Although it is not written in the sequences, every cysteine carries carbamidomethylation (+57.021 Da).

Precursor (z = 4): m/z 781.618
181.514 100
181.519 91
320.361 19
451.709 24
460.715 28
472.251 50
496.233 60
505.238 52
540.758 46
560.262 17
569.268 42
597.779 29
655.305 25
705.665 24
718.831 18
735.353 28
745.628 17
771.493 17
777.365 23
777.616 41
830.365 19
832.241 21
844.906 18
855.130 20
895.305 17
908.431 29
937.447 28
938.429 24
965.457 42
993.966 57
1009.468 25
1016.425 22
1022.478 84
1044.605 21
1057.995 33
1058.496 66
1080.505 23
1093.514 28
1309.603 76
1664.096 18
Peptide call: EGGPRPDQTAAGGGGGAGAHLPPVGEDQDPAER [90%]
Mods: none
Molecular formula: C128H199N43O49
Calculated monoisotopic mass: 3122.4402 Da
Backbone bonds with an ion: 11 of 32
Organism: Chlamydomonas reinhardtii
Measured neutral mass: 3122.443 Da
Peak labels:
y4: 472.251
y7: 830.365
y9: 1016.425
y12: 1309.603
y12²⁺: 655.305
y18²⁺: 908.431
y20²⁺: 965.457
y21²⁺: 993.966
y22²⁺: 1022.478
y23²⁺: 1057.995
y23³⁺: 705.665
y24²⁺: 1093.514
b9: 938.429
b10: 1009.468
b10²⁺: 505.238
b11: 1080.505
b11²⁺: 540.758
b12²⁺: 569.268
b13²⁺: 597.779
b17²⁺: 718.831
b9-H2O²⁺: 460.715
b10-H2O²⁺: 496.233
b12-H2O²⁺: 560.262
parent-NH3⁴⁺: 777.365
parent-NH3⁴⁺+i: 777.616
y23²⁺+i: 1058.496

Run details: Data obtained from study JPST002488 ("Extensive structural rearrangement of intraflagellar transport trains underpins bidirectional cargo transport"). The sample is from Chlamydomonas reinhardtii. Recorded for this sample: strain: CC-4422 (dhc1b-3, mt+); genotype: dhc1b-3 temperature-sensitive dynein-2 heavy chain mutant; material: cilia; treatment: 34 °C for 10 hours, in situ DSSO cross-linking; medium: Tris-acetate-phosphate (TAP); extract: DSSO cross-linked peptides, size exclusion chromatography fraction; fraction: SEC B2. Protease used: trypsin. For these measurements the instrument was Orbitrap Eclipse.